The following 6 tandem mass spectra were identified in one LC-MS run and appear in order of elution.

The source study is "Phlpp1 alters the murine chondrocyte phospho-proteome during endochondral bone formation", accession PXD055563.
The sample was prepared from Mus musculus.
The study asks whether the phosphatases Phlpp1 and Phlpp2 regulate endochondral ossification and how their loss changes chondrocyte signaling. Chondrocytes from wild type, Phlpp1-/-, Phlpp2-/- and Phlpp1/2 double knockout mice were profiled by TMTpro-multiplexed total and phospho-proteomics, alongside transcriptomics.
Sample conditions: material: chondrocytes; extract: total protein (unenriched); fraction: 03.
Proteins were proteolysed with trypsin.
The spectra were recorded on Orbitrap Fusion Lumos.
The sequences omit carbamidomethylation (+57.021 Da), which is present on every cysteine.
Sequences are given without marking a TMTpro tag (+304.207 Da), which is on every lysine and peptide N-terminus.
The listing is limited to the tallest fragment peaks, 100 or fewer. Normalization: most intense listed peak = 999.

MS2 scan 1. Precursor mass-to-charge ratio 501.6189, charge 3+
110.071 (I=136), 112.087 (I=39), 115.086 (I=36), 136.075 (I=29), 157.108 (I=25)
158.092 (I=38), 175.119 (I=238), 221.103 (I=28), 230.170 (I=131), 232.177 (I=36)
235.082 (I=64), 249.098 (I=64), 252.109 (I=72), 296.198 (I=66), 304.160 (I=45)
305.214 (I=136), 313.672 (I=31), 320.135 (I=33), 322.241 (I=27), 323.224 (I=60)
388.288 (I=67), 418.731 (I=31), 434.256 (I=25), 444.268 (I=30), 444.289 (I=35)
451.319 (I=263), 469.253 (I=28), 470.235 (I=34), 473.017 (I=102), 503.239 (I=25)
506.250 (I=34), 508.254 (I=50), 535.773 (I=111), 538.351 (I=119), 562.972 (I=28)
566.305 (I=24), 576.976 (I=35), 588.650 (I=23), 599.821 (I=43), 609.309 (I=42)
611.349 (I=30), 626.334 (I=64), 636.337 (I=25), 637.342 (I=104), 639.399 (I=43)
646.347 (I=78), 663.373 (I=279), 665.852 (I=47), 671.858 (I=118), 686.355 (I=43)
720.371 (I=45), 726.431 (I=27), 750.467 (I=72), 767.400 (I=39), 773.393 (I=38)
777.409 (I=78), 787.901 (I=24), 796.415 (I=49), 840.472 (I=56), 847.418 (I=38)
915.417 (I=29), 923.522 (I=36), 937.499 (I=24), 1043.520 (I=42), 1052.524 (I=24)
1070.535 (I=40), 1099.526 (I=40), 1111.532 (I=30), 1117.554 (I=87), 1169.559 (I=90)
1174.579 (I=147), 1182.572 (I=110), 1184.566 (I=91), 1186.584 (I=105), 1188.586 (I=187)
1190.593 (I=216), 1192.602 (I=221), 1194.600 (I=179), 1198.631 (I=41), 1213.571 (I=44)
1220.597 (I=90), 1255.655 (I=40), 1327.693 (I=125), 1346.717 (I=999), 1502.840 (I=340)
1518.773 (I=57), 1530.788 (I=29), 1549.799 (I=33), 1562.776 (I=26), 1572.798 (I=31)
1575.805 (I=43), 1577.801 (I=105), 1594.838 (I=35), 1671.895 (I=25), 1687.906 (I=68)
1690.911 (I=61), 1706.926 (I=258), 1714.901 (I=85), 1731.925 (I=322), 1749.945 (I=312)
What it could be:
1. RSDNSTSK (high, 90%)
Assignments:
imm(R-NH3)	112.09
whole tag	305.21
y1	451.32
y6-H2O++	469.25
y2	538.35
y3	639.40
b3-NH3	646.35
b3	663.37
y4	726.43
b4	777.41
y5	840.47
b5-NH3	847.42
b7	1052.52
precursor	1502.84

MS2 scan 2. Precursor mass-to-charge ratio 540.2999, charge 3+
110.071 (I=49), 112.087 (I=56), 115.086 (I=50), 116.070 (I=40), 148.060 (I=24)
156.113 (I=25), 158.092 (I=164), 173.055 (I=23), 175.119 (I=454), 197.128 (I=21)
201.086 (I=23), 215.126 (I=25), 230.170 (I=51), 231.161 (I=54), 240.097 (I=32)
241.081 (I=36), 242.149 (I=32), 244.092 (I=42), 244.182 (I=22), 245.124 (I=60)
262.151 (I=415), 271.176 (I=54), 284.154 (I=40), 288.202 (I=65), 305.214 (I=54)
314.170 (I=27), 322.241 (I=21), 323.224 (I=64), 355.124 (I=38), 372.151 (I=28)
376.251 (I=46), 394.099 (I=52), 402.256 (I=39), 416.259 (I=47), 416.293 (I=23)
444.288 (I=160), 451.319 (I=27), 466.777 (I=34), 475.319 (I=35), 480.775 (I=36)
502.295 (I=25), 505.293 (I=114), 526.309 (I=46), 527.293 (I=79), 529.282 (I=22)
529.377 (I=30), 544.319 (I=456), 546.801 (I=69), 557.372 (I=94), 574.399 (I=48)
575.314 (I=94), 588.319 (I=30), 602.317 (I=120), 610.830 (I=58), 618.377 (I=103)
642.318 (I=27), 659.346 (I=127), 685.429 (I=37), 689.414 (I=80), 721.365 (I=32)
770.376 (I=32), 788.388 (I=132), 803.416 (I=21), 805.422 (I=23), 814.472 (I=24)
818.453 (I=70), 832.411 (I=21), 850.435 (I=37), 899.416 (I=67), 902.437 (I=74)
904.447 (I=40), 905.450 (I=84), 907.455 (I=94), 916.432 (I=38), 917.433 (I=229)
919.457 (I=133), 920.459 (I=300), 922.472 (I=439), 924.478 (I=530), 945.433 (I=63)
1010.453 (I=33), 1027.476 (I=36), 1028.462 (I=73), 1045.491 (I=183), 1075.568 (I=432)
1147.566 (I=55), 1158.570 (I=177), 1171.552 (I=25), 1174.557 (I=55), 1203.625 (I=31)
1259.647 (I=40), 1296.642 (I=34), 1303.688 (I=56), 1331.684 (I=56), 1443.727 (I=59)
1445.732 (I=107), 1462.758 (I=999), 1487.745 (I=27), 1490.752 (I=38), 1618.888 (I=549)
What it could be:
1. RLQEEDQQLR (very high, 99%)
Assignments:
imm(R-NH3)	112.09
y1-NH3	158.09
y1	175.12
b1++	231.16
y2-NH3	271.18
y2	288.20
whole tag	305.21
DQQ internal	372.15
y3	416.26
b5++	480.78
y4-H2O	526.31
y4-NH3	527.29
b6-H2O++	529.28
y4	544.32
b2-NH3	557.37
b2	574.40
b7++	602.32
y5-NH3	642.32
y5	659.35
b3-NH3	685.43
y6-H2O	770.38
y6	788.39
b4-NH3	814.47
y7-H2O	899.42
y7	917.43
y8-H2O	1027.48
y8-NH3	1028.46
y8	1045.49
b6	1075.57
y9	1158.57
b7	1203.63
a8	1303.69
b8	1331.68
precursor	1618.89

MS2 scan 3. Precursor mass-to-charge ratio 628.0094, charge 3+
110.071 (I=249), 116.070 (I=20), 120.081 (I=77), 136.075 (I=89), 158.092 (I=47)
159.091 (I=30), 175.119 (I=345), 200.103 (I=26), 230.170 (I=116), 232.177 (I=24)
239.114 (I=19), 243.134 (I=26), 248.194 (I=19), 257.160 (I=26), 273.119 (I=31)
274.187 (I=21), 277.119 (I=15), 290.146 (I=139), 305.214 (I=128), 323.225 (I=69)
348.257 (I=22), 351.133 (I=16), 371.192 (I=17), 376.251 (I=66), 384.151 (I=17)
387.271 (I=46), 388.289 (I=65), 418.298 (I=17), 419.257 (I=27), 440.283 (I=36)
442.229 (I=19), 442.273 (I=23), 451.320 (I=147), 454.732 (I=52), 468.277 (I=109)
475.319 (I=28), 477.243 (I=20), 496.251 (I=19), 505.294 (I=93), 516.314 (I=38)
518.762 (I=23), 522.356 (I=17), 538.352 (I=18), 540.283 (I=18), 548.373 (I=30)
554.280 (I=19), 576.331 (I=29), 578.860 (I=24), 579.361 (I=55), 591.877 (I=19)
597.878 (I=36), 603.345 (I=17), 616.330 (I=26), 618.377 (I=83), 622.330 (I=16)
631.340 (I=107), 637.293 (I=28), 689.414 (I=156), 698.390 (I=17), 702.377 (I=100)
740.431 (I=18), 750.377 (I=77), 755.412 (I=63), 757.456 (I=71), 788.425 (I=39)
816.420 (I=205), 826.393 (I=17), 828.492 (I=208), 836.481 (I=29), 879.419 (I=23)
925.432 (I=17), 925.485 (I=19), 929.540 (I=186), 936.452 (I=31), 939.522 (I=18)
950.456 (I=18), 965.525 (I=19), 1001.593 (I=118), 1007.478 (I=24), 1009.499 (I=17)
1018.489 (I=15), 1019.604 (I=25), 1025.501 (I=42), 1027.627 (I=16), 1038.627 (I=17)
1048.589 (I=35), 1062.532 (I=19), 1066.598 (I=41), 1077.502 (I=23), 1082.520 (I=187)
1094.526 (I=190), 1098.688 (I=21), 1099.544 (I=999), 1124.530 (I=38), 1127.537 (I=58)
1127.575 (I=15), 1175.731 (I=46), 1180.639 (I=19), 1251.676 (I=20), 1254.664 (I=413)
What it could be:
1. YYANHTAQIEIVR (very high, 99%)
Assignments:
imm(H)	110.07
imm(Y)	136.08
y1-NH3	158.09
y1	175.12
y2-NH3	257.16
y2	274.19
whole tag	305.21
QIE internal	371.19
y3	387.27
a1	440.28
AQIE internal	442.23
b1	468.28
b5++	477.24
y4	516.31
b6-H2O++	518.76
b7-H2O++	554.28
a2	603.35
precursor-NH3+++	622.33
b2	631.34
b3	702.38
y6-NH3	740.43
y6	757.46
a4	788.43
b4	816.42
y7	828.49
y8	929.54
b5-NH3	936.45
y9-H2O	1048.59
y9	1066.60
y10	1180.64
y11	1251.68

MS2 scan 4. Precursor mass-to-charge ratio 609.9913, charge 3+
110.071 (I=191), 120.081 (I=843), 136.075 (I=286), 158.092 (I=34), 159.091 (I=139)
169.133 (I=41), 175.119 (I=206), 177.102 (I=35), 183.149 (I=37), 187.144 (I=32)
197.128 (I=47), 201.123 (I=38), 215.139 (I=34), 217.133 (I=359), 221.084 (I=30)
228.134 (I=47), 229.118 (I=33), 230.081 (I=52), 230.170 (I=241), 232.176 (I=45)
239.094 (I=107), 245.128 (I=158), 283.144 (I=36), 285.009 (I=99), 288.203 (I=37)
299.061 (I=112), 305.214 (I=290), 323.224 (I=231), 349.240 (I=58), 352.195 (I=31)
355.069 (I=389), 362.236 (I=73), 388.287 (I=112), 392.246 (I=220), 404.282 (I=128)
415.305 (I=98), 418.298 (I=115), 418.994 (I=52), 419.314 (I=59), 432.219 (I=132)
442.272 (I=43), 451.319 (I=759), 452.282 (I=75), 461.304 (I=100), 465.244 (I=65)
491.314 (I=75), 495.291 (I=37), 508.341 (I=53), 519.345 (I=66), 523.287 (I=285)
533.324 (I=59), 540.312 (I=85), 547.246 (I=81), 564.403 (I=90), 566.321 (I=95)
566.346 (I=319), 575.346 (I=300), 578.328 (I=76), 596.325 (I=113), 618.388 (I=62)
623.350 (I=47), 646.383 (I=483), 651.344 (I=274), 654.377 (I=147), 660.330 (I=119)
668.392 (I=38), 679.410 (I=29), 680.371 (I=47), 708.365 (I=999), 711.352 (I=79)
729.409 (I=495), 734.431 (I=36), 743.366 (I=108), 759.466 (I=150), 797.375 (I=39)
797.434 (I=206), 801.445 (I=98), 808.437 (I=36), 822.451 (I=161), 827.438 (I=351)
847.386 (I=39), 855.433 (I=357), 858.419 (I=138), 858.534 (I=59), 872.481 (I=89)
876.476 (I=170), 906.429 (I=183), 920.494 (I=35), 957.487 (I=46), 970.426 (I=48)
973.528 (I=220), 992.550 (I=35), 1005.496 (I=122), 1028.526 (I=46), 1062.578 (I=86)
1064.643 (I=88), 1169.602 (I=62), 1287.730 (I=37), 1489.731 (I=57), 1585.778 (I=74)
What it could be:
1. GVNAIVYM[Oxidation]IDAADR (high, 90%)
2. SMQGFPFYDK (very low, 5%)
Another sequence also explains some of the peaks.
Assignments, taking the likeliest candidate:
imm(Y)	136.08
y1-NH3	158.09
y1	175.12
whole tag	305.21
b1	362.24
y4	432.22
b2	461.30
y5	547.25
b3	575.35
a4	618.39
b4	646.38
y6	660.33
y7-CH4SO	743.37
b5	759.47
b6	858.53
y8-CH4SO	906.43
y8	970.43
y9-CH4SO	1005.50
Apparently also in the isolation window: VSYFAVFDGHGGIR/3 at m/z 610.33, with y2 288.20, b2 491.31, y6 596.33, b3 654.38, y7 711.35, b4 801.45, y8 858.42, b5 872.48, y9 957.49, y10 1028.53

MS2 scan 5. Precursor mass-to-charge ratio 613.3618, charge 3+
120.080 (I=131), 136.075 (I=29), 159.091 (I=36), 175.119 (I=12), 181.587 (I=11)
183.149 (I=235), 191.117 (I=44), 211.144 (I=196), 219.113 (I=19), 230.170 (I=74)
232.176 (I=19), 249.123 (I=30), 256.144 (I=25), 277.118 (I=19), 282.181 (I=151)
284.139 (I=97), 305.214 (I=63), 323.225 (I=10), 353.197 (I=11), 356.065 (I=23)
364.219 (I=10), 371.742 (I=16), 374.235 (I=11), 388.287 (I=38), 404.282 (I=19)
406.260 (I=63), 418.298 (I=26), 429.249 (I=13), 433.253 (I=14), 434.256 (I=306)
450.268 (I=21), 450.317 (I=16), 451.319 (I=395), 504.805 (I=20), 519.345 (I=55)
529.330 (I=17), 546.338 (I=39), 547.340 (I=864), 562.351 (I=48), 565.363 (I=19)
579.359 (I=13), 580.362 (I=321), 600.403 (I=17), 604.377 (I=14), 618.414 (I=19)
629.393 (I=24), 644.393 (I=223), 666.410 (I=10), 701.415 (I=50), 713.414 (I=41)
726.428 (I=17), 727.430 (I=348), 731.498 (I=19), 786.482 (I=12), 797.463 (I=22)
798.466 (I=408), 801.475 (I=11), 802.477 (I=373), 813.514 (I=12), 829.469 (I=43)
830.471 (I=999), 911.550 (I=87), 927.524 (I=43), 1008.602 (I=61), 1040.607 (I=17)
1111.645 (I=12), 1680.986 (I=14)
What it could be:
1. ELPWPLAFEK (very high, 99%)
Assignments:
imm(F)	120.08
imm(W)	159.09
LP-CO internal	183.15
AF-CO internal	191.12
LP internal	211.14
AF internal	219.11
FE-CO internal	249.12
PW-CO internal	256.14
FE internal	277.12
PLA internal	282.18
PW internal	284.14
whole tag	305.21
y3++	364.22
a1	406.26
PLAF internal	429.25
b1	434.26
y1	451.32
y6++	504.81
a2	519.35
b2-H2O	529.33
b2	547.34
y2-H2O	562.35
y2	580.36
b3	644.39
y3	727.43
y4	798.47
a4	802.48
b4	830.47
y5	911.55
b5	927.52
y6	1008.60
b6	1040.61
b7	1111.65

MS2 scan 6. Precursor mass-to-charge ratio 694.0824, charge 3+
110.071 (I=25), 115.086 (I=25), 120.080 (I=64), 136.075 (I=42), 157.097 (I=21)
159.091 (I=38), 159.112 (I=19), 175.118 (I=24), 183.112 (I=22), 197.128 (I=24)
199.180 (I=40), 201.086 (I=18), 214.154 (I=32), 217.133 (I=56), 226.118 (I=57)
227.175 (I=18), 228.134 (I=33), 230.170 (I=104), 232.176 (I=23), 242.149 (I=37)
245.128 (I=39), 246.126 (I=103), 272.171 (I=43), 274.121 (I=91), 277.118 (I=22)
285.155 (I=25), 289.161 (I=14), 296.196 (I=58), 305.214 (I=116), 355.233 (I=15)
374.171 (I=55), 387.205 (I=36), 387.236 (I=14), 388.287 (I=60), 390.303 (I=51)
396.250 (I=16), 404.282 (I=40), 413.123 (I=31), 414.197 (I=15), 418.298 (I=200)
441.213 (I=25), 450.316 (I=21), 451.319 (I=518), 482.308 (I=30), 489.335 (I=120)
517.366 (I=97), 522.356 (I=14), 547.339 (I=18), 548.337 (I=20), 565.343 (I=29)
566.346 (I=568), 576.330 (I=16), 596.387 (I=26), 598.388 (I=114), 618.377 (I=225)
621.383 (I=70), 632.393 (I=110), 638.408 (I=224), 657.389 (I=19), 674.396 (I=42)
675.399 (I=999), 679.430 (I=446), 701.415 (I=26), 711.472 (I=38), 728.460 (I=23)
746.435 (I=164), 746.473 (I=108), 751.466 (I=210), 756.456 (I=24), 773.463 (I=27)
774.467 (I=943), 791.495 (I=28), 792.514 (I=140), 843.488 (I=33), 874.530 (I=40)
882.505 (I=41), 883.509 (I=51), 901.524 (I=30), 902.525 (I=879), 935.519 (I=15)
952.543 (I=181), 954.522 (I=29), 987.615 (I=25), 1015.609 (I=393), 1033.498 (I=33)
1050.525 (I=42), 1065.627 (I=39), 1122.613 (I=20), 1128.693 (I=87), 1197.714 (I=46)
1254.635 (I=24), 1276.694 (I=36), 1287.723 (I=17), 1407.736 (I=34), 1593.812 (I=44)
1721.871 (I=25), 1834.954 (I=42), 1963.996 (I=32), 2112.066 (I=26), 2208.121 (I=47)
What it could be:
1. LAEGVQLLCLIDK (very high, 99%)
Assignments:
GV internal	157.10
LL-CO internal	199.18
AE internal	201.09
QL-CO internal	214.15
LL internal	227.18
VQ internal	228.13
QL internal	242.15
LC-CO internal	246.13
LC internal	274.12
GVQ internal	285.16
whole tag	305.21
QLL internal	355.23
LLC internal	387.21
a1	390.30
EGVQ internal	414.20
b1	418.30
y1	451.32
b2	489.34
y2-H2O	548.34
y2	566.35
b3	618.38
b4-H2O	657.39
b4	675.40
y3	679.43
a5	746.47
b5-H2O	756.46
b5	774.47
y4	792.51
a6	874.53
b6	902.53
y5-NH3	935.52
y5	952.54
a7	987.62
b7	1015.61
y6	1065.63
b8	1128.69
Apparently also in the isolation window: VIYAMAEDGLLFK/3 at m/z 693.40, with b2 517.37, y2 598.39, y3 711.47, b4 751.47, b5 882.51, b9 1254.64